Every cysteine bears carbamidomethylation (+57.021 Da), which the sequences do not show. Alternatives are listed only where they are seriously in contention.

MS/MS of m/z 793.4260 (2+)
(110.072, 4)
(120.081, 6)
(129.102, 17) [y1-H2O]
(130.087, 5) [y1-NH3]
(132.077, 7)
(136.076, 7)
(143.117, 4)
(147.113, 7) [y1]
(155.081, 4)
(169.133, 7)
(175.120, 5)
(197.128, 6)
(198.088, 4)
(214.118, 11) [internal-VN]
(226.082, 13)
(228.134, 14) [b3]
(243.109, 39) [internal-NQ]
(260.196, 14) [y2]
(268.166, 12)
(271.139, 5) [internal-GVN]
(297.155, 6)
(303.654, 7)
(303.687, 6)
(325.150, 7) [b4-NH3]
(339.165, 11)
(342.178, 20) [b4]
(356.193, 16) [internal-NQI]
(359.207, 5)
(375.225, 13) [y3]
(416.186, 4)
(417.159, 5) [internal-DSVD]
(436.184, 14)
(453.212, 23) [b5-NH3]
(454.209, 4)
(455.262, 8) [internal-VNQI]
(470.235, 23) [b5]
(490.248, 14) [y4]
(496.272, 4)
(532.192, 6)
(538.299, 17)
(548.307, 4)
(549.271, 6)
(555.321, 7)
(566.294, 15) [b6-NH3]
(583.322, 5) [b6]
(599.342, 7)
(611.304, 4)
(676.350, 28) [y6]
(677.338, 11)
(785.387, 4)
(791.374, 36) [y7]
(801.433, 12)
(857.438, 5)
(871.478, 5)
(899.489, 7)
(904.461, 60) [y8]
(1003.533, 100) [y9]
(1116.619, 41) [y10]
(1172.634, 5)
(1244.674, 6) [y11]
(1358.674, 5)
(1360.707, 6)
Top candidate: AGVNQIVIDSVDDLK
How sure: firm
Error: +1.0 ppm
Cleavages seen: 11 of 14
Neutral mass: 1584.837 Da
Order taken from the database: A1-V3, S10-V11

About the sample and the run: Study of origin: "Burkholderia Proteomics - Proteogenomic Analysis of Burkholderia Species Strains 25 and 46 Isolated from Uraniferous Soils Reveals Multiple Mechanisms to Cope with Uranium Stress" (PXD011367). Organism: Burkholderia sp. H5.7(2011). Conditions of this sample: strain: SRS-46; genome: SAMN08567954; material: cells; treatment: uranyl nitrate; dose: 1000 µM uranium; time: 1 day; medium: 4 M medium with 0.04% yeast extract. Cleaved with trypsin. Which instrument? Q Exactive.